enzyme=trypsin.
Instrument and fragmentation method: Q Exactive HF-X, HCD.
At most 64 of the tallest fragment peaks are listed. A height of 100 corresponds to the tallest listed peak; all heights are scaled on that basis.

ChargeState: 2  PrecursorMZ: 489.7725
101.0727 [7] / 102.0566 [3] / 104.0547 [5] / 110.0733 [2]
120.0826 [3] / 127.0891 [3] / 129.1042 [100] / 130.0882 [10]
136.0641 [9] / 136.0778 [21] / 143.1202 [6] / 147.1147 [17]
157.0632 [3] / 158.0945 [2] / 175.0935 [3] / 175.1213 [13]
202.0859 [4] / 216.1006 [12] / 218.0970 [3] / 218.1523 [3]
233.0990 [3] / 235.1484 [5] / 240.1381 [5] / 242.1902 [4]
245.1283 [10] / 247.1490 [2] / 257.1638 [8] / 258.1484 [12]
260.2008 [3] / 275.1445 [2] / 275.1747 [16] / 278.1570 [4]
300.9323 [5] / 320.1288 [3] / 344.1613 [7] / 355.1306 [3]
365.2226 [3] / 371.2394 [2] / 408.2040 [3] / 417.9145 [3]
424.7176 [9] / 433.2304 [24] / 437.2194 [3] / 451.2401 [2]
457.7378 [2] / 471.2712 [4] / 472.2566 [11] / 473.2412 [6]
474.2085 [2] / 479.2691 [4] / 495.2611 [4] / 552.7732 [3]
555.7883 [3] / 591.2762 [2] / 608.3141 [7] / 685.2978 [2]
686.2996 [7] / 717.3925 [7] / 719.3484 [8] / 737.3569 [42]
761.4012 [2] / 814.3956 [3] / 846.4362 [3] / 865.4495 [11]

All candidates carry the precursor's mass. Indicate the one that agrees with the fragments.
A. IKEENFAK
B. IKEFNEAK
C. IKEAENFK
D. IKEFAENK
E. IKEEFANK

Which one? A, IKEENFAK. Matches (b and y ions) = 10 for A, 7 for B, 6 for C, 6 for D and 8 for E.

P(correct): 99%
Peak assignments: y1 147.1147, y2 218.1523, y3 365.2226, y4 479.2691, y4(2+) 240.1381, y5 608.3141, y6 737.3569, y7 865.4495, y7(2+) 433.2304, b2 242.1902, b3 371.2394, b6 761.4012, y1-18 129.1042, y1-17 130.0882, y6-18 719.3484, y7-17(2+) 424.7176, b7-17(2+) 408.2040, Imm-E 102.0566, Imm-F 120.0826